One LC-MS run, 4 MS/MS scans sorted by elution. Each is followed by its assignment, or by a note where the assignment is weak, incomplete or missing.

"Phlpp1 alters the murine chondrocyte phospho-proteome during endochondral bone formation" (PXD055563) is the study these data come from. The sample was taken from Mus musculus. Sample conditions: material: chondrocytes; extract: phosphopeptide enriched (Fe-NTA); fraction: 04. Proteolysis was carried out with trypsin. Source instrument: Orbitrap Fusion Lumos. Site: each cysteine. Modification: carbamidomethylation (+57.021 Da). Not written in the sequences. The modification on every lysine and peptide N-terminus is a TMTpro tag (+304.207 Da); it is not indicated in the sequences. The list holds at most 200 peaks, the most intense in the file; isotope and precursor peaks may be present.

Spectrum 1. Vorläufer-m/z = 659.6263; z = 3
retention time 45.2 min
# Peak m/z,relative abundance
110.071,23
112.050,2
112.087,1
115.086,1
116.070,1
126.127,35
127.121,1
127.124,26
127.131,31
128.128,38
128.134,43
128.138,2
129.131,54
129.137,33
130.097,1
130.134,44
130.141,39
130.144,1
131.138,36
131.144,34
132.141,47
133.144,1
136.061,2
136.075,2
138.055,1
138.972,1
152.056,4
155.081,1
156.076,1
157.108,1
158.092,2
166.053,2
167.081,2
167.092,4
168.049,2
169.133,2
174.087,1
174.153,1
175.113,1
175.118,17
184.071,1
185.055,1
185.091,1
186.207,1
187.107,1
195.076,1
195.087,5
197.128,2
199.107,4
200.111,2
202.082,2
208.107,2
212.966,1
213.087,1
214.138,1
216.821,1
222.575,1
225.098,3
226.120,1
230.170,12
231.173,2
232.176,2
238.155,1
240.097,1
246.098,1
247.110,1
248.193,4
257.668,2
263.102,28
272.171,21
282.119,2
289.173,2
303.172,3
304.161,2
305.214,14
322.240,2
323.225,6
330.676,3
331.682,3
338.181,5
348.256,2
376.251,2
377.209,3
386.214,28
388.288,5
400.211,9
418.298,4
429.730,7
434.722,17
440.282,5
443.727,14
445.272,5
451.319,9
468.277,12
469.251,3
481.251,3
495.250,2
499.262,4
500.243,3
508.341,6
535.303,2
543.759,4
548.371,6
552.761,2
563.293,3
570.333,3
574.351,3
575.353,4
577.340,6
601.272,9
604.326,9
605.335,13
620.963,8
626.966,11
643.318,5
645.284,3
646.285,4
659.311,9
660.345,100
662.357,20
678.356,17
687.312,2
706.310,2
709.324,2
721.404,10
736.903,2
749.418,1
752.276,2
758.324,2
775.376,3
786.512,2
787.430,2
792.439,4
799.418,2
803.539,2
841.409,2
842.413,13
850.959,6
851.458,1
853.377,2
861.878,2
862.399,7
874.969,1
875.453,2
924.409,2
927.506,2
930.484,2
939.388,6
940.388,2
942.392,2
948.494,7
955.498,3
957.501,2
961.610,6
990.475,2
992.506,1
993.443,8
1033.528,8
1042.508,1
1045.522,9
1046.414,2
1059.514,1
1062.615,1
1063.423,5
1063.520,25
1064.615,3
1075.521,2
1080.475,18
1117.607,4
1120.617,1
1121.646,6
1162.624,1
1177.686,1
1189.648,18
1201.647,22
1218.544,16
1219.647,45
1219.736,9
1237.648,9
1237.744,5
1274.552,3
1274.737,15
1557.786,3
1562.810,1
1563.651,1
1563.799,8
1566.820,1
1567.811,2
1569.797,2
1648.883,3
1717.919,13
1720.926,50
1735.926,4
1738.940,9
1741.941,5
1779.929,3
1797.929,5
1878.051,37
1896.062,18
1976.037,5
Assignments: 110.07 is imm H, 112.09 is imm R-17, 126.13 is reporter, 127.12 is reporter, 127.12 is reporter, 127.13 is reporter, 128.13 is reporter, 128.13 is reporter, 128.14 is reporter, 129.13 is reporter, 129.14 is reporter, 130.13 is reporter, 130.14 is reporter, 130.14 is reporter, 131.14 is reporter, 131.14 is reporter, 132.14 is reporter, 133.14 is reporter, 136.08 is imm Y, 157.11 is y1-18, 158.09 is y1-17, 175.12 is y1, 282.12 is internal GHS, 303.17 is b2^2, 305.21 is whole tag, 330.68 is y6-18^2, 331.68 is b3^2, 338.18 is y2, 400.21 is b4^2, 434.72 is b5-18^2, 440.28 is a1, 443.73 is b5^2, 468.28 is b1, 500.24 is b6-18^2, 543.76 is b7-98^2, 563.29 is y5-18, 577.34 is a2, 601.27 is b8-98^2, 605.34 is b2, 626.97 is precursor-98^3, 662.36 is b3, 678.36 is y6, 706.31 is y13-98^2, 775.38 is y7-18, 799.42 is b4, 862.40 is y8-98, 993.44 is y9-98, 1080.48 is y10-98, 1274.55 is y12-98
Assignment: YHGHSMS[Phospho]DPGVSYR, 0.95
Modified residues: phosphorylation on S7; Chemical formula: C76[13C]7H123N22[15N]2O28PS; Precursor mass error: -0.1 ppm; Matched intensity: 46%; Cleavages seen: 8 of 13; Neutral mass: 1975.857 Da

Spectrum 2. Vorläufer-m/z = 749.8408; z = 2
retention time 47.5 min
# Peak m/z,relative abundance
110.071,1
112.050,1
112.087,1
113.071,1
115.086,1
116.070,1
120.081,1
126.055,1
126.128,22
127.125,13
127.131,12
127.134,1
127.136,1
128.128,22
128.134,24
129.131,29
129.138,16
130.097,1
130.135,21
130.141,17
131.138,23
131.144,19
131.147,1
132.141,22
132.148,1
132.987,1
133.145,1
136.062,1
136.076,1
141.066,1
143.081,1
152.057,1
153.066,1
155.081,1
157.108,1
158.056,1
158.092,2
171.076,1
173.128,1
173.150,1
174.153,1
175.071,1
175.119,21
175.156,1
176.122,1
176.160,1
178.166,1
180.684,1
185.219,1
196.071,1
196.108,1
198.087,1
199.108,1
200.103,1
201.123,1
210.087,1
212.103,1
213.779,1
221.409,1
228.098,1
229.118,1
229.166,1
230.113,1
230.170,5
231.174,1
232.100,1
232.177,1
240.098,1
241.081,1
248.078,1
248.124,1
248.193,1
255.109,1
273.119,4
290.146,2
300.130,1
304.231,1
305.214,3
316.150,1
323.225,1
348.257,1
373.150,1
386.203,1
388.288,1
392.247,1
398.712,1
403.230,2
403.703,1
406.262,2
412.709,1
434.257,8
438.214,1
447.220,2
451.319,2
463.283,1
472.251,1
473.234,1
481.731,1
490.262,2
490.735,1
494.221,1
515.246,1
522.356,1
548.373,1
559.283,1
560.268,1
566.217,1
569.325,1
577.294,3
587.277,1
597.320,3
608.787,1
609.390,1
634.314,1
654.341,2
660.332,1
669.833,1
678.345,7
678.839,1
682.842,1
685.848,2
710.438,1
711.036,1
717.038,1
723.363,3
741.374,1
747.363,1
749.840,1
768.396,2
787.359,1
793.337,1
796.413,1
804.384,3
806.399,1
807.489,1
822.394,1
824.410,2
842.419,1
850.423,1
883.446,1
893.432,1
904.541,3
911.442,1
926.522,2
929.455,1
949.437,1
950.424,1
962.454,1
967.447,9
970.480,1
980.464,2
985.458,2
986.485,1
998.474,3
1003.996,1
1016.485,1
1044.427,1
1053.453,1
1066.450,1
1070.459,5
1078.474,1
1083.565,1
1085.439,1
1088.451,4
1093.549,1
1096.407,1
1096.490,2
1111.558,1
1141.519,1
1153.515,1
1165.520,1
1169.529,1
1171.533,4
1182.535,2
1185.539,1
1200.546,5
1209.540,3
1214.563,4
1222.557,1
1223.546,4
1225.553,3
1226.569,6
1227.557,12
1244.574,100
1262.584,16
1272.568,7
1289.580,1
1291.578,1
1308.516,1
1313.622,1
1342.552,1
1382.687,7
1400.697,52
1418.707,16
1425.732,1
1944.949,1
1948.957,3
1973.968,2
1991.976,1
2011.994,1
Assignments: 112.09 is imm R-17, 126.13 is reporter, 127.13 is reporter, 127.13 is reporter, 127.13 is reporter, 127.14 is reporter, 128.13 is reporter, 128.13 is reporter, 129.13 is reporter, 129.14 is reporter, 130.14 is reporter, 130.14 is reporter, 131.14 is reporter, 131.14 is reporter, 131.15 is reporter, 132.14 is reporter, 132.15 is reporter, 133.15 is reporter, 136.08 is imm Y, 157.11 is y1-18, 158.09 is y1-17, 175.12 is y1, 176.12 is y1 iso1, 273.12 is y2-17, 290.15 is y2, 305.21 is whole tag, 316.15 is internal SID, 386.20 is y3-17, 403.23 is y3, 406.26 is a1, 434.26 is b1, 472.25 is y4-18, 473.23 is y4-17, 490.26 is y4, 559.28 is y5-18, 560.27 is y5-17, 569.33 is a2, 577.29 is y5, 597.32 is b2, 654.34 is b3, 660.33 is y6-18, 678.35 is y6, 723.36 is b4-98, 747.36 is y7-98, 749.84 is precursor^2, 804.38 is y8-98, 824.41 is b5-98, 911.44 is b6-98, 967.45 is y9-98, 998.47 is b7-98, 1111.56 is b8-98, 1209.54 is b8
Assignment: EYGS[Phospho]TSSIDR, 0.98
Modified residues: phosphorylation on S4; Chemical formula: C53[13C]7H97N14[15N]2O26P; Precursor mass error: -0.2 ppm; Matched intensity: 50%; Cleavages seen: 9 of 9; Neutral mass: 1497.667 Da

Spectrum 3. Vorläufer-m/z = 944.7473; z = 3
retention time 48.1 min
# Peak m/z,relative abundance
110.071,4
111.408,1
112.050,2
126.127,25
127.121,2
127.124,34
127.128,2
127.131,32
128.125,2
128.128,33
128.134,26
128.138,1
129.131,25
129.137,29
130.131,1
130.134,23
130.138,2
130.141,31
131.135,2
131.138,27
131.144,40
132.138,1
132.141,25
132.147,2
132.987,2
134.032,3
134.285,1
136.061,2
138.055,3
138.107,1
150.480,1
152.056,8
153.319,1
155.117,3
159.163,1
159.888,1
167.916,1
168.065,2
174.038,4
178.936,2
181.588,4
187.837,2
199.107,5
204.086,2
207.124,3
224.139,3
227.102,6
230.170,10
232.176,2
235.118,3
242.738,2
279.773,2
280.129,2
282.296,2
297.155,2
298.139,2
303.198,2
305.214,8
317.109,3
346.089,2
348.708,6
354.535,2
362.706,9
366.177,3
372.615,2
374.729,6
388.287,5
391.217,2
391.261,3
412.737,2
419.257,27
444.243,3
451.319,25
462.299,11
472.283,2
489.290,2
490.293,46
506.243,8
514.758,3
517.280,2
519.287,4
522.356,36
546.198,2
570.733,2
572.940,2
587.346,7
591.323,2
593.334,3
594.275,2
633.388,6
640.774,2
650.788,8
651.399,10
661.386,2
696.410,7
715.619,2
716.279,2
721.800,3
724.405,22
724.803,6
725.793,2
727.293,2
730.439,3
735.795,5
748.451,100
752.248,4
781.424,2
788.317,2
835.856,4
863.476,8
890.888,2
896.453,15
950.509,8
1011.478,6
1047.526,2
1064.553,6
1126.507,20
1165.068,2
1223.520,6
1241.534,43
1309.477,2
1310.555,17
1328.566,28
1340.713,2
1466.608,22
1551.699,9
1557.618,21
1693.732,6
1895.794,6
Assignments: 110.07 is imm H, 126.13 is reporter, 127.12 is reporter, 127.12 is reporter, 127.13 is reporter, 127.13 is reporter, 128.13 is reporter, 128.13 is reporter, 128.13 is reporter, 128.14 is reporter, 129.13 is reporter, 129.14 is reporter, 130.13 is reporter, 130.13 is reporter, 130.14 is reporter, 130.14 is reporter, 131.14 is reporter, 131.14 is reporter, 131.14 is reporter, 132.14 is reporter, 132.14 is reporter, 132.15 is reporter, 199.11 is internal PE-28, 207.12 is internal PH-28, 227.10 is internal PE, 235.12 is internal PH, 280.13 is internal PEA-18, 298.14 is internal PEA, 305.21 is whole tag, 317.11 is internal NSD, 346.09 is internal DDD, 362.71 is b4^2, 374.73 is y4^2, 391.22 is b5^2, 391.26 is a1, 419.26 is b1, 451.32 is y1, 462.30 is a2, 472.28 is b2-18, 490.29 is b2, 506.24 is b7^2, 522.36 is y2, 587.35 is b3, 633.39 is y3-18, 651.40 is y3, 696.41 is a4, 724.41 is b4, 730.44 is y4-18, 735.80 is b11-18^2, 748.45 is y4, 781.42 is b5, 835.86 is b13-98^2, 863.48 is y5, 896.45 is b6, 950.51 is y6, 1011.48 is b7, 1047.53 is y7-17, 1064.55 is y7, 1126.51 is b8, 1223.52 is b9-18, 1241.53 is b9, 1310.56 is b10-18, 1328.57 is b10, 1557.62 is b12-98
Assignment: NAPHGDDDDSCS[Phospho]INSDPEAK, 0.60; NAPHGDDDDS[Phospho]CSINSDPEAK, 0.40
The fragments leave the site open.
Neutral mass: 2831.220 Da

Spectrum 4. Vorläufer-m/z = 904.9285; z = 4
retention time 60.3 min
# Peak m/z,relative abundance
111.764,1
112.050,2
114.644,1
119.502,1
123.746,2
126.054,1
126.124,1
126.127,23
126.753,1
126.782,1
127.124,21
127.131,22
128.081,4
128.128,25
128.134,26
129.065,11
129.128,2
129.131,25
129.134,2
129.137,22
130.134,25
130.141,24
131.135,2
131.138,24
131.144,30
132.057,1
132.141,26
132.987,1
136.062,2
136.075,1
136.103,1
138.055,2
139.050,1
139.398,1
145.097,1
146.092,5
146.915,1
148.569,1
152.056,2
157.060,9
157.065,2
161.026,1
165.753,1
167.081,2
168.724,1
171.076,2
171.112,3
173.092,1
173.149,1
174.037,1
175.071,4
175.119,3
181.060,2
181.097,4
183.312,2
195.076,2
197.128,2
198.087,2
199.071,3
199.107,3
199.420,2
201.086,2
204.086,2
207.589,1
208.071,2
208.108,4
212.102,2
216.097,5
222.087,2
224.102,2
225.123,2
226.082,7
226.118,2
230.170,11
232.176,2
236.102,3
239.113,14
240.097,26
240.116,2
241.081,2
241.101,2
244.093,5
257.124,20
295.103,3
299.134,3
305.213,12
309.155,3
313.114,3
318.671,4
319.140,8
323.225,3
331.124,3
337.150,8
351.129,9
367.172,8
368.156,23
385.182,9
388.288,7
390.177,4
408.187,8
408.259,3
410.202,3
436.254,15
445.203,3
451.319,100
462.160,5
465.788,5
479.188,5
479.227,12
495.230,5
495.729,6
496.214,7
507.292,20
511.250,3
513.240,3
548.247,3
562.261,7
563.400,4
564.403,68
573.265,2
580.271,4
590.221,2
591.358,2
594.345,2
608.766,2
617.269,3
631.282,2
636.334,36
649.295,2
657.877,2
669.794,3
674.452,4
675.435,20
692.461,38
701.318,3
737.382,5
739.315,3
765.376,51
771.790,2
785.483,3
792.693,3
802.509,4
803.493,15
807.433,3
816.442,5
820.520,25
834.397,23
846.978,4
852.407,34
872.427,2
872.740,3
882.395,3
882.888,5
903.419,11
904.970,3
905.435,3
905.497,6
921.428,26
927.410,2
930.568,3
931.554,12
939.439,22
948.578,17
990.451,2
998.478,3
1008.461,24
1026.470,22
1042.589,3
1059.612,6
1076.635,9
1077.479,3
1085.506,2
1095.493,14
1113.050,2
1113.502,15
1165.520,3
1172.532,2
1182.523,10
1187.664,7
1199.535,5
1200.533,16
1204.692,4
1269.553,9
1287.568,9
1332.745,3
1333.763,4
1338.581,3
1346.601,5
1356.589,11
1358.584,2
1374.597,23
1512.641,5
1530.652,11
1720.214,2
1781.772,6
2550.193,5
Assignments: 126.12 is reporter, 126.13 is reporter, 127.12 is reporter, 127.13 is reporter, 128.13 is reporter, 128.13 is reporter, 129.13 is reporter, 129.13 is reporter, 129.13 is reporter, 129.14 is reporter, 130.13 is reporter, 130.14 is reporter, 131.14 is reporter, 131.14 is reporter, 131.14 is reporter, 132.14 is reporter, 145.10 is internal TA-28, 157.06 is internal SS-18, 171.11 is internal PT-28, 173.09 is internal TA, 175.07 is internal SS, 181.10 is internal PT-18, 198.09 is internal SQ-18, 199.11 is internal PT, 201.09 is internal AE, 216.10 is internal SQ, 257.12 is internal QQ, 305.21 is whole tag, 385.18 is internal QQQ, 408.26 is a1, 436.25 is b1, 445.20 is internal TSQQ, 451.32 is y1, 507.29 is b2, 513.24 is internal QQQQ, 564.40 is y2, 636.33 is b3, 674.45 is y3-18, 675.44 is y3-17, 692.46 is y3, 737.38 is a4, 765.38 is b4, 802.51 is y4-18, 803.49 is y4-17, 816.44 is y11-17^2, 820.52 is y4, 834.40 is b5-18, 852.41 is b5, 921.43 is b6-18, 931.55 is y5-17, 939.44 is b6, 948.58 is y5, 998.48 is a7, 1008.46 is b7-18, 1026.47 is b7, 1059.61 is y6-17, 1076.64 is y6, 1085.51 is a8, 1095.49 is b8-18, 1113.05 is y17-18^2, 1113.50 is b8, 1172.53 is a9, 1182.52 is b9-18, 1187.66 is y7-17, 1200.53 is b9, 1204.69 is y7, 1269.55 is b10-18, 1287.57 is b10, 1332.75 is y8, 1346.60 is a11, 1356.59 is b11-18, 1374.60 is b11, 1530.65 is b13-98
Assignment: MAEESSSSSSSSS[Phospho]PTAATSQQQQQQQLK, 0.65; MAEESSSSSSSS[Phospho]SPTAATSQQQQQQQLK, 0.10; MAEESSSSSSSSSPTAATS[Phospho]QQQQQQQLK, 0.05; MAEESSSSSSSSSPT[Phospho]AATSQQQQQQQLK, 0.05
The fragments leave the site open.
Neutral mass: 3615.685 Da